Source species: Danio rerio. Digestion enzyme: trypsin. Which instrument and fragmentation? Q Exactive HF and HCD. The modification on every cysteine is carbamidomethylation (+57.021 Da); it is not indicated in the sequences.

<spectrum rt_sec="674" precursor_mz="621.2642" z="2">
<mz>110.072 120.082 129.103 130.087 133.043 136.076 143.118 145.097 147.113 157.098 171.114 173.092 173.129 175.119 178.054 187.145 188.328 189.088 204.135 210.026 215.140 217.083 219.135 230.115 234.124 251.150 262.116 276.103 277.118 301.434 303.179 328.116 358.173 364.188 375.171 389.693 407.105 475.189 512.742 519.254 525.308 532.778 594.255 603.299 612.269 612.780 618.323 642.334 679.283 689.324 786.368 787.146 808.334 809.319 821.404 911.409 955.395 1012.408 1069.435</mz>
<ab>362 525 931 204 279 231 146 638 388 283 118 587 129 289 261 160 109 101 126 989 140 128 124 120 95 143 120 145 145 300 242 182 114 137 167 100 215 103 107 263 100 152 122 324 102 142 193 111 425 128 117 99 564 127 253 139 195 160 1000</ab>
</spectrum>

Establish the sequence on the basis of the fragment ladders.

Given a precursor m/z of 621.2642 and a charge of 2+, the neutral mass equals 1240.514 Da.

The y series goes from the C-terminus, and its starting value is water plus a proton (19.018):
y1 175.119: +156.101 = R
y2 303.179: +128.060 = Q
y4 519.254: +216.075 = a gap consistent with D + T, or E + S
y5 679.283: +160.029 = C(+57.02)
y6 808.334: +129.051 = E
y7 955.395: +147.061 = F
y8 1012.408: +57.013 = G
y9 1069.435: +57.027 = G
Final y -> MH+: 172.09 = a gap consistent with A + T

In the b series, reading runs from the N-terminus and begins at a proton (1.007):
b2 173.092: +172.085 = a gap consistent with A + T
b3 230.115: +57.023 = G

These steps get as far as <172.085>GGFEC<216.075>QR, leaving the gaps open.

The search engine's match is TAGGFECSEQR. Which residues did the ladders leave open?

The gap of 172.085 is TA, calculated 172.085.
The gap of 216.075 is SE, calculated 216.075.
Total: 1240.514 Da calculated, 1240.514 Da from the precursor.

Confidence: secure, 99%
Ion assignments: 175.12 (y1) | 303.18 (y2) | 519.25 (y4) | 679.28 (y5) | 808.33 (y6) | 955.40 (y7) | 1012.41 (y8) | 1069.44 (y9) | 173.09 (b2) | 230.12 (b3) | 145.10 (a2) | 120.08 (immonium F) | 133.04 (immonium C(cam))